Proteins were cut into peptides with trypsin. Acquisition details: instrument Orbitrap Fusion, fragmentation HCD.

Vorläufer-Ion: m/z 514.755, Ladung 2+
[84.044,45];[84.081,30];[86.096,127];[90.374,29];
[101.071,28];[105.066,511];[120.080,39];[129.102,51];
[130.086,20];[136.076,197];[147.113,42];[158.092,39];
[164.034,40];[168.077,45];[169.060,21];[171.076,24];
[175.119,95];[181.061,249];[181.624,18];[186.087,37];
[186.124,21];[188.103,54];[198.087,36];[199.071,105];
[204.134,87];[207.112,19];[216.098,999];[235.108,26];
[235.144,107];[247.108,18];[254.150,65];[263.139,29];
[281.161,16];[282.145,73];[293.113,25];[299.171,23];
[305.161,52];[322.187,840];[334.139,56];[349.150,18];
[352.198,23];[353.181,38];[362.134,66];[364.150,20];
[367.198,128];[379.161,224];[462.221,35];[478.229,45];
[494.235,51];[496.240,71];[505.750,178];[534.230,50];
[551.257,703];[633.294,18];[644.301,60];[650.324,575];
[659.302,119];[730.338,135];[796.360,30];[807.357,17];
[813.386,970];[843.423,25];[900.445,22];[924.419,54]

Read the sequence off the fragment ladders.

Taking the precursor at m/z 514.755 with its charge of 2+, we get a neutral mass of 1027.495 Da.

The y-ion series, read from the C-terminus, with a start of 19.018 (water plus a proton):
y1 147.113: +128.095 = K
y2 204.134: +57.021 = G
y3 367.198: +163.064 = Y
y4 496.240: +129.042 = E
y5 659.302: +163.062 = Y
y6 730.338: +71.036 = A
y7 843.423: +113.085 = L/I
y8 900.445: +57.022 = G
Step from the final y ion to the whole peptide (MH+): 128.06 = Q

From the N-terminus, the b series, with one proton (1.007) as its origin:
b2 186.087: +185.080 = tentatively A + N, or G + Q, order unknown
b3 299.171: +113.084 = L/I

The matched sequence, QGIAYEYGK, has a theoretical mass of 1027.497 Da. Caveat: nothing in these steps tells L from I.

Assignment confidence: very high
Ion assignments: 147.113 y1 +K, 204.134 y2 +G, 367.198 y3 +Y, 496.240 y4 +E, 659.302 y5 +Y, 730.338 y6 +A, 843.423 y7 +I, 900.445 y8 +G, 186.087 b2 +QG, 299.171 b3 +I, 129.102 y1-H2O, 130.086 y1-NH3, 186.124 y2-H2O, 478.229 y4-H2O, 168.077 b2-H2O, 169.060 b2-NH3, 281.161 b3-H2O, 282.145 b3-NH3, 352.198 b4-H2O, 353.181 b4-NH3, 644.301 b6-H2O, 101.071 a1, 158.092 a2, 505.750 precursor-H2O^2+, 364.150 int. AYE, 84.044 Imm-E-H2O, 84.081 Imm-K-NH3, 86.096 Imm-L/I, 136.076 Imm-Y
Probably co-isolated: SQYVGGDFR (2+), giving 175.119 y1, 216.098 b2, 322.187 y2, 379.161 b3, 494.235 y4, 551.257 y5, 650.324 y6, 813.386 y7